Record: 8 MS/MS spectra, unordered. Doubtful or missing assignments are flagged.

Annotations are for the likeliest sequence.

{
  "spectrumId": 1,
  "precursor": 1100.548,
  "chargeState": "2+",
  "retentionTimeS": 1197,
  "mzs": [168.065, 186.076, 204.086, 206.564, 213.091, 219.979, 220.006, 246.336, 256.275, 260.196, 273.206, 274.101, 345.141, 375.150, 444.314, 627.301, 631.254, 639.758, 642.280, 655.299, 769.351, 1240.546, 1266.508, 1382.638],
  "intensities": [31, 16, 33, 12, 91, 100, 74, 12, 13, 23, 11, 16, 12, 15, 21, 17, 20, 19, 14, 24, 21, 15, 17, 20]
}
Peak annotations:
y2 260.196
y4 444.314
b6 655.299
b7 769.351
b12^2 642.280
b13 1382.638
Likeliest peptide: ISESTHNTNNANVTSADALIK, probability 90%
Precursor neutral mass: 2199.081 Da | Order taken from the database: I1-H6, T8-N12, T14-D17, A18-L19, I20-K21

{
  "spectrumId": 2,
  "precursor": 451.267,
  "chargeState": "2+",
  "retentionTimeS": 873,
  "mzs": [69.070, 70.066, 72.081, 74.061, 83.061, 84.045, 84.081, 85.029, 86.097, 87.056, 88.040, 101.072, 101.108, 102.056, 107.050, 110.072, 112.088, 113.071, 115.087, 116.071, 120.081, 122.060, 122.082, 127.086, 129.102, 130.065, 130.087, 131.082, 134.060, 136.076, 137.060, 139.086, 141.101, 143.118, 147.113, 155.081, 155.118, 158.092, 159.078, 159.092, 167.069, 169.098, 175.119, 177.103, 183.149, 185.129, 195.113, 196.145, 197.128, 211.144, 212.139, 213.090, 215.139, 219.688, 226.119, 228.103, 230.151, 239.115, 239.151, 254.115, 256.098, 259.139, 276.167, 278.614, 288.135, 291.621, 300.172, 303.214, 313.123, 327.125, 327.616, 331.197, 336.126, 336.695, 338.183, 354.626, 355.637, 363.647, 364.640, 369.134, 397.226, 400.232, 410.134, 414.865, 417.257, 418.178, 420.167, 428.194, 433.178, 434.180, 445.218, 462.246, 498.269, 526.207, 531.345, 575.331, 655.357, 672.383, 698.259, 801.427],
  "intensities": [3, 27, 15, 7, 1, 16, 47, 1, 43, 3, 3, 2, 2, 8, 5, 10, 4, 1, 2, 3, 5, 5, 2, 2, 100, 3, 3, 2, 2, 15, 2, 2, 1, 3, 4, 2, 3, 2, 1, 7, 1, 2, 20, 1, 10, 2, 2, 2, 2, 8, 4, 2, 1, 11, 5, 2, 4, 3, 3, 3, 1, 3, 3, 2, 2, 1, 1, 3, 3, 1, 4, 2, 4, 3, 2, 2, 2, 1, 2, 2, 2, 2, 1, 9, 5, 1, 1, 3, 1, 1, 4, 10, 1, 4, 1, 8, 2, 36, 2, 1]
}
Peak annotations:
y1 175.119
y2 276.167
y3 462.246
y4 575.331
y5 672.383
y5^2 336.695
b2 230.151
y1-NH3 158.092
y2-NH3 259.139
y3-NH3 445.218
y5-NH3 655.357
b2-H2O 212.139
a1 74.061
int. PLW 397.226
int. PLWT 498.269
immonium P 70.066
immonium K-NH3 84.081
immonium L/I 86.097
immonium K 101.108
immonium R-NH3 112.088
immonium W 159.092
Likeliest peptide: TKPLWTR, probability 99%
Precursor neutral mass: 900.519 Da | Order taken from the database: T1-K2

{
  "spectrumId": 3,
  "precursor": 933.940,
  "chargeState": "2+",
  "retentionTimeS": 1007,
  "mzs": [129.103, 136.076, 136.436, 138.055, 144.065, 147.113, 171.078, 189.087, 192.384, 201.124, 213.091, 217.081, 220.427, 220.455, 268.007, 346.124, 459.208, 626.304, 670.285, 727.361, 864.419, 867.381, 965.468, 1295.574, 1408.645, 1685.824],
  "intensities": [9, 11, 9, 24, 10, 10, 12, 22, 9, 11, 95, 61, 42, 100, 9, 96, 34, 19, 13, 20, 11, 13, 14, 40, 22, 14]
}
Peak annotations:
y1 147.113
y7 727.361
y8 864.419
y9 965.468
y12 1295.574
b2 217.081
b3 346.124
b4 459.208
y1-H2O 129.103
a2 189.087
int. IS 201.124
immonium Y 136.076
Likeliest peptide: SEELISQDTHTGASTYK, probability 99%
Precursor neutral mass: 1865.865 Da | Order taken from the database: S1-E2, S6-D8, T11-Y16

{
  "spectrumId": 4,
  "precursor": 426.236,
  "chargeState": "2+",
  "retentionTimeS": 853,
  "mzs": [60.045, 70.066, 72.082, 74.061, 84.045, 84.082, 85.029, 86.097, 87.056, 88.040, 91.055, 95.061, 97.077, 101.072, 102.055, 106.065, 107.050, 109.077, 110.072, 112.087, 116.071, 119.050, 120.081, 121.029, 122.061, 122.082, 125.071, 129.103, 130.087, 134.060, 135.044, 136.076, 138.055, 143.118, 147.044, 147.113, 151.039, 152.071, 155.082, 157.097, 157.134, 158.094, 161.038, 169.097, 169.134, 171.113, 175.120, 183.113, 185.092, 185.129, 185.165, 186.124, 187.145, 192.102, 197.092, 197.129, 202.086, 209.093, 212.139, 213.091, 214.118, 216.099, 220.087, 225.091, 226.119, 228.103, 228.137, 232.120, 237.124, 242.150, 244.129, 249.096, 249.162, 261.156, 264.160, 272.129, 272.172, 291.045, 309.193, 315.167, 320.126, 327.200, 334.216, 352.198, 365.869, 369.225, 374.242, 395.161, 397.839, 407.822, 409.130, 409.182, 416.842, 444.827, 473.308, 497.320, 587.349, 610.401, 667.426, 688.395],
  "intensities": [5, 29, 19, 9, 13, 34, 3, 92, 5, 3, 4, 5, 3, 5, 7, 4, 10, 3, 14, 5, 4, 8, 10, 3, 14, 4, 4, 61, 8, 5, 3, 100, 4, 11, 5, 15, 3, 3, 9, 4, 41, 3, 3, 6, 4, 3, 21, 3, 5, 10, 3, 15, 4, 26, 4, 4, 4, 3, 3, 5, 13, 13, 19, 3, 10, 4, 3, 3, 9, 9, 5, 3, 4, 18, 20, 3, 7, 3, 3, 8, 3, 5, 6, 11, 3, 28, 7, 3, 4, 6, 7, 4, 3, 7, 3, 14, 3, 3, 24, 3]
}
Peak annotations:
y1 147.113
y2 261.156
y3 374.242
y4 473.308
y5 587.349
y6 688.395
y1-H2O 129.103
y1-NH3 130.087
y2-NH3 244.129
a2 237.124
int. TNV 315.167
int. NVL 327.200
immonium V 72.082
immonium T 74.061
immonium K-NH3 84.082
immonium L/I 86.097
immonium N 87.056
immonium Y 136.076
Likeliest peptide: YTNVLNK, probability 99%
Precursor neutral mass: 850.457 Da | Order taken from the database: none

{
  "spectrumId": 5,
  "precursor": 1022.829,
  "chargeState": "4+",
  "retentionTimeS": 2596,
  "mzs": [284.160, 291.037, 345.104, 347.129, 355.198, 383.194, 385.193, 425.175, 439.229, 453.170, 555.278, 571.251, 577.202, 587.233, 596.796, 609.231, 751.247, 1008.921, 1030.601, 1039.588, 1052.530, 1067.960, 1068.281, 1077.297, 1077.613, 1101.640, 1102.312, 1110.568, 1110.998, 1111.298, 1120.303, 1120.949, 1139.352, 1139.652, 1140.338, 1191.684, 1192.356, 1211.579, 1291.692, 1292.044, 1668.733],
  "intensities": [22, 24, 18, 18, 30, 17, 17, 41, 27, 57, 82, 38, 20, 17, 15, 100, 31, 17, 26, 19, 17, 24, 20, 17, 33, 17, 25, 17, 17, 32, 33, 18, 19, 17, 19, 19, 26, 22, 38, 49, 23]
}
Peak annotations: no ion series assigned
Likeliest peptide: unknown
Precursor neutral mass: 4087.287 Da

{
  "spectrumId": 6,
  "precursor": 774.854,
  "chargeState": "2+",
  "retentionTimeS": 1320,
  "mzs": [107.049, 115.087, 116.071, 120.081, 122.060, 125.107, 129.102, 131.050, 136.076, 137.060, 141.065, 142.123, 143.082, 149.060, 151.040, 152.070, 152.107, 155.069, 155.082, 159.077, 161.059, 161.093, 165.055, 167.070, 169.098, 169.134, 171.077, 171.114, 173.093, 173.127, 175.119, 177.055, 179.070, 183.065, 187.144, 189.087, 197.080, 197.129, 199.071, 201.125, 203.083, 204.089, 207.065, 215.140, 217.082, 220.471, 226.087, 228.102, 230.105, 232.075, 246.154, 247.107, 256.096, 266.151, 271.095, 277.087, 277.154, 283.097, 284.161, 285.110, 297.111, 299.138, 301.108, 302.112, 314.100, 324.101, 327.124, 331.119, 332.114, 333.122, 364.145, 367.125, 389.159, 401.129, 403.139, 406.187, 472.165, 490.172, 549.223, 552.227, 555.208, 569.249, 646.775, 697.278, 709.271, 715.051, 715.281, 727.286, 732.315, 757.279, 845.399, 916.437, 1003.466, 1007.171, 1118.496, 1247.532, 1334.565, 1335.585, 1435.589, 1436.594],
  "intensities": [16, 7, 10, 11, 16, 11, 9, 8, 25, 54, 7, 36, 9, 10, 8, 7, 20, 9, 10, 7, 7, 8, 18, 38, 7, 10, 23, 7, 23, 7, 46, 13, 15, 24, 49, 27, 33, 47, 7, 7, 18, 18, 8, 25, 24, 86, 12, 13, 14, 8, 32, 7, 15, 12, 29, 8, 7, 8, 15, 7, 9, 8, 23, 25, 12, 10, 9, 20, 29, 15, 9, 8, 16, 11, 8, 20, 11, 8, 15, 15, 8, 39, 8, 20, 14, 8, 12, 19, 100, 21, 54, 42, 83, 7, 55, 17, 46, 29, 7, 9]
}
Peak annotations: no ion series assigned
Likeliest peptide: no confident match
Precursor neutral mass: 1547.693 Da

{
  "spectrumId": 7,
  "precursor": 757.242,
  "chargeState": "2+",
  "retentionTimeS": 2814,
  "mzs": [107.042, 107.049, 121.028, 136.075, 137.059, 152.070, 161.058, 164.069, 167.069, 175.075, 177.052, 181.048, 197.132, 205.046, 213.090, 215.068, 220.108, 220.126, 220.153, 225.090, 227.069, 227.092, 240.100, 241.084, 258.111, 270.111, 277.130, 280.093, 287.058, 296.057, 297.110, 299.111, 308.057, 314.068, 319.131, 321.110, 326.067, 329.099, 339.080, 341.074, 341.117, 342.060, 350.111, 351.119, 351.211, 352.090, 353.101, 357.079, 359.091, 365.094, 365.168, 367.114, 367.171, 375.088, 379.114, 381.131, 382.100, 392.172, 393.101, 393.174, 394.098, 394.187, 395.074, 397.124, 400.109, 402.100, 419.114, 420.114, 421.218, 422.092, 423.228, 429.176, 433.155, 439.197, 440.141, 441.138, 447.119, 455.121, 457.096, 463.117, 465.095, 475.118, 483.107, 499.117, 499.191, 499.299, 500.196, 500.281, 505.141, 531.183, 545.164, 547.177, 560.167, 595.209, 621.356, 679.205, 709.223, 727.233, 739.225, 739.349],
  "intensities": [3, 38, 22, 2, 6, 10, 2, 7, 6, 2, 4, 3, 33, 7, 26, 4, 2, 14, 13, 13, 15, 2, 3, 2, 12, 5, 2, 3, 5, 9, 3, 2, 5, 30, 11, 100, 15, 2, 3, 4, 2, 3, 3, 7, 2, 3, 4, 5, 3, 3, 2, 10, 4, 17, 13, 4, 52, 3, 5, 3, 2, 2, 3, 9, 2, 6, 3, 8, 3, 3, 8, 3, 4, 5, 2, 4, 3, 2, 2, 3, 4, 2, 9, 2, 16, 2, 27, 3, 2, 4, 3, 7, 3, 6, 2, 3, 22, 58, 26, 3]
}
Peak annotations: no ion series assigned
Likeliest peptide: unknown
Precursor neutral mass: 1512.469 Da

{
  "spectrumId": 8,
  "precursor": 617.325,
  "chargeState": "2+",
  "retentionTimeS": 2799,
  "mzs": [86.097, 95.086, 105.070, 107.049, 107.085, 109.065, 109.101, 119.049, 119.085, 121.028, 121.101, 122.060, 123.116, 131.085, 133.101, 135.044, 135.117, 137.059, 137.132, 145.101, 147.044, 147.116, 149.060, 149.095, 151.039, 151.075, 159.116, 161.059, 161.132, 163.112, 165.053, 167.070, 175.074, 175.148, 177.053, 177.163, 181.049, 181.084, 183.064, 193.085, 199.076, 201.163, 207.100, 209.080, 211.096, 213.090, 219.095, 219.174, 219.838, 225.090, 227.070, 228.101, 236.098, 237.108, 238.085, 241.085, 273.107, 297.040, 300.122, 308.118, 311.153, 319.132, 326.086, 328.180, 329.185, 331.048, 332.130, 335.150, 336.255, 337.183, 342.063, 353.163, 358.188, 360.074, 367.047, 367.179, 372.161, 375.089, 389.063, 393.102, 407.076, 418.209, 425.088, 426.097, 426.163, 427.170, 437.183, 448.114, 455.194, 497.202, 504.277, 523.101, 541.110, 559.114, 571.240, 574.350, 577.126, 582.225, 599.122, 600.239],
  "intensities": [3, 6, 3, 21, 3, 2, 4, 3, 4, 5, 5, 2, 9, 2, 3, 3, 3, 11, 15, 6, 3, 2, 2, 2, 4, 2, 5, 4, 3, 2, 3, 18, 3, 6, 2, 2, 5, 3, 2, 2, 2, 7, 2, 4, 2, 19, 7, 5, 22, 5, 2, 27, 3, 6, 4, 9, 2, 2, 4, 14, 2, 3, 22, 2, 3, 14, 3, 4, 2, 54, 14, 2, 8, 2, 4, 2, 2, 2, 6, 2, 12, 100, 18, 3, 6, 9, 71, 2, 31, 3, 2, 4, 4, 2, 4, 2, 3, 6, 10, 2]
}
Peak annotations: no ion series assigned
Likeliest peptide: no confident match
Precursor neutral mass: 1232.635 Da

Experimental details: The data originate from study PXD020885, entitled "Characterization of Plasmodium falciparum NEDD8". Sample species: Saccharomyces cerevisiae. The sample: strain: BY4741; material: anti-HA immunoprecipitate of cell lysate; genotype: wild type; treatment: anti-HA immunoprecipitation; medium: YPD; extract: in-gel tryptic digest. Proteins were digested with trypsin. MS instrument: Q Exactive HF | fragmentation: HCD.